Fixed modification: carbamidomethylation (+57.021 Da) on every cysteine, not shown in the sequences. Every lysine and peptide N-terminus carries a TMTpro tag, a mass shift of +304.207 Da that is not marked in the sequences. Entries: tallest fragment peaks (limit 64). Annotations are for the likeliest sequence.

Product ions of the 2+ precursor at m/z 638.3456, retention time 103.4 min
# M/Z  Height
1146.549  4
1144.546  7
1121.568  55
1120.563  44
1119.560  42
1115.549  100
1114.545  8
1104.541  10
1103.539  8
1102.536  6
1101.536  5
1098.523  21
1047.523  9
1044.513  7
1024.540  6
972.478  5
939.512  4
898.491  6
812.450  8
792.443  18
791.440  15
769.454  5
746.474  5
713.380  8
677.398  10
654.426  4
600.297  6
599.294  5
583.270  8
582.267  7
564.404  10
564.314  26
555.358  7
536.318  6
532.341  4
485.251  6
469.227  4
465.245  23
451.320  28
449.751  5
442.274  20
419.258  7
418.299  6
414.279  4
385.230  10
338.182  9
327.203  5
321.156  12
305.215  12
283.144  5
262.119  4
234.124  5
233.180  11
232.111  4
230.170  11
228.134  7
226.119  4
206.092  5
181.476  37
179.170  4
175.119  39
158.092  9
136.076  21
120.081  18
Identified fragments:
120.081,Imm-F
136.076,Imm-Y
158.092,y1-NH3
175.119,y1
305.215,whole tag
321.156,y2-NH3
327.203,internal VLN
338.182,y2
465.245,b1
485.251,y3
536.318,a2
564.314,b2
582.267,y4-NH3
599.294,y4
677.398,b3
791.440,b4
Peptide call: CVLNFYR
Chance of being right: 0.99
PTMs: only the fixed ones | Elemental formula: C52[13C]7H91N13[15N]2O14S | Mass error: +0.0 ppm | Bonds covered: 6 of 6 | Observed mass: 1274.677 Da

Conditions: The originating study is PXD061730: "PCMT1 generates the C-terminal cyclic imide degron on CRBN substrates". The study's record names Homo sapiens and Mus musculus. Proteins were digested with trypsin. The spectra come from Orbitrap Eclipse, and fragmentation was by HCD.